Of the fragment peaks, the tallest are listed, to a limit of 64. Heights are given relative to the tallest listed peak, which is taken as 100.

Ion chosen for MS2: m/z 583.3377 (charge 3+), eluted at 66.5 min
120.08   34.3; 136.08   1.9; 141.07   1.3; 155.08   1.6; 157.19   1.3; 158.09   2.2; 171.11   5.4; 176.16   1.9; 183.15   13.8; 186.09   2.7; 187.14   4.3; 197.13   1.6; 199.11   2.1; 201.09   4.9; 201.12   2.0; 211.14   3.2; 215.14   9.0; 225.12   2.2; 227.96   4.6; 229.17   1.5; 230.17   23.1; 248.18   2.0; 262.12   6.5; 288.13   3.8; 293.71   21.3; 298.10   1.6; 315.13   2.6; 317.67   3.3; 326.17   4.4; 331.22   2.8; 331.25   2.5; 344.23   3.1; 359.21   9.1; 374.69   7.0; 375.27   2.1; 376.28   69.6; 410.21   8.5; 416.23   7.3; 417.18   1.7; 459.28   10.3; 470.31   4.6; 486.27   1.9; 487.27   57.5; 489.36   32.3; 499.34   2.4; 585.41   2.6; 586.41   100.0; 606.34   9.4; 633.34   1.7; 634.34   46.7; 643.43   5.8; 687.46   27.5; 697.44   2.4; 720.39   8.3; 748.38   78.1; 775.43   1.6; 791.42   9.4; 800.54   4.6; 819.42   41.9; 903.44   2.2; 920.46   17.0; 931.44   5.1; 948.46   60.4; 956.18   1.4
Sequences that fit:
  [TMT6plex]-EGAFNAEITPIK[TMT6plex] (confident, 99%)
Modified residues: a TMT 6/10/11-plex tag on the N-terminus and a TMT 6/10/11-plex tag on K12
Mass error: -0.5 ppm
Matched intensity: 90%
Bond coverage: 11 of 11
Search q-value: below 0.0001
Protein's organism: Drosophila melanogaster
Observed mass: 1746.991 Da
Stretches of unproven order: none
Peak assignments: 120.08 = immonium F, 158.09 = int. NA-CO, 171.11 = int. TP-CO, 183.15 = int. PI-CO, 186.09 = int. NA, 187.14 = int. IT-CO, 197.13 = int. IT-H2O, 199.11 = int. TP, 201.09 = int. AE, 211.14 = int. PI, 215.14 = int. IT, 230.17 = intact tag, 262.12 = int. FN, 293.71 = y3²⁺, 315.13 = int. NAE, 331.22 = a1, 344.23 = y4²⁺, 359.21 = b1, 376.28 = y1, 416.23 = b2, 459.28 = a3, 487.27 = b3, 489.36 = y2, 586.41 = y3, 606.34 = a4, 634.34 = b4, 687.46 = y4, 720.39 = a5, 748.38 = b5, 791.42 = a6, 800.54 = y5, 819.42 = b6, 920.46 = a7, 931.44 = b7-NH3, 948.46 = b7

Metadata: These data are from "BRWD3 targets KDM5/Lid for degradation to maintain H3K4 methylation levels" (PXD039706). Biological source: Drosophila melanogaster. Experimental condition: material: embryos; time: 18-24 h after egg laying; extract: anti-HA immunoprecipitation; mixed conditions: BRWD3-HA IP and Oregon-R control IP, 3 replicates each. The peptides come from proteins digested with trypsin. Recorded with HCD fragmentation (instrument: Orbitrap Fusion).